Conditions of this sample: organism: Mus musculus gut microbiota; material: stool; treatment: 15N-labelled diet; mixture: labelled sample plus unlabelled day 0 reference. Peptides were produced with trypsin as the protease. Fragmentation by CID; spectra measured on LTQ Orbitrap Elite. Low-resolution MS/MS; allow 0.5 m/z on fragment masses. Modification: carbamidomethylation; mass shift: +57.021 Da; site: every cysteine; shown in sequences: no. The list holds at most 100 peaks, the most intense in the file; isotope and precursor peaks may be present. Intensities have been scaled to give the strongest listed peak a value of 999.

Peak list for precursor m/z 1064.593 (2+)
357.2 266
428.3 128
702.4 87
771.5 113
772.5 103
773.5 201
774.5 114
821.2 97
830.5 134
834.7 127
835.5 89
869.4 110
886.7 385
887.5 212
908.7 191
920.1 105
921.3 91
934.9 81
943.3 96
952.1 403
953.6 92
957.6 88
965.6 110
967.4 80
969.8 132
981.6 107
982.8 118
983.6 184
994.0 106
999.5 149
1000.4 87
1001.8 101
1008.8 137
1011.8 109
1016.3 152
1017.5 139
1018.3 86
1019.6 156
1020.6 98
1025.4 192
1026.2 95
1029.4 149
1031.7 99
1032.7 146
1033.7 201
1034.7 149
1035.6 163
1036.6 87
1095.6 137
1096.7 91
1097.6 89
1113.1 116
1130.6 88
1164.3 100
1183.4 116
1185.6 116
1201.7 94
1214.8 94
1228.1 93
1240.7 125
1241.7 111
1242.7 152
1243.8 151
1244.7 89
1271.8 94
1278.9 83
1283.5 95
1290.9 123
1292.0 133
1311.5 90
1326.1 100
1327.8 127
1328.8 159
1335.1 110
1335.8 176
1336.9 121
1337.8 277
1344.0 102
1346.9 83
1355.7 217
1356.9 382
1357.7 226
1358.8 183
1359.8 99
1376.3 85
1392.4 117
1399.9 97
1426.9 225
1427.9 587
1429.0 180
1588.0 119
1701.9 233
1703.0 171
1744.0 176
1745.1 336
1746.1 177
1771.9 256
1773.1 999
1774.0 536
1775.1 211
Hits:
1) IISFGPRPLNFLACNAPIK (confidence 99%)
Modified residues: only the fixed ones | Chemical formula: C99H158N26O24S | Monoisotopic mass: 2127.1663 Da | Bonds covered: 9 of 18 | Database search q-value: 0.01 | Stretches of unproven order: I1-F4, G5-R7, P8-L9, C14-N15, P17-K19
Assigned peaks:
m/z 357.2: y3
m/z 428.3: y4
m/z 702.4: y6
m/z 771.5: b7
m/z 773.5: y7
m/z 774.5: y7 isotope
m/z 834.7: y15++
m/z 886.7: y8 or b16++
m/z 981.6: b9
m/z 1033.7: y9
m/z 1034.7: y9 isotope
m/z 1095.6: b10
m/z 1096.7: b10 isotope
m/z 1130.6: y10-NH3
m/z 1242.7: b11
m/z 1337.8: b12-H2O
m/z 1355.7: b12
m/z 1426.9: b13
m/z 1771.9: b16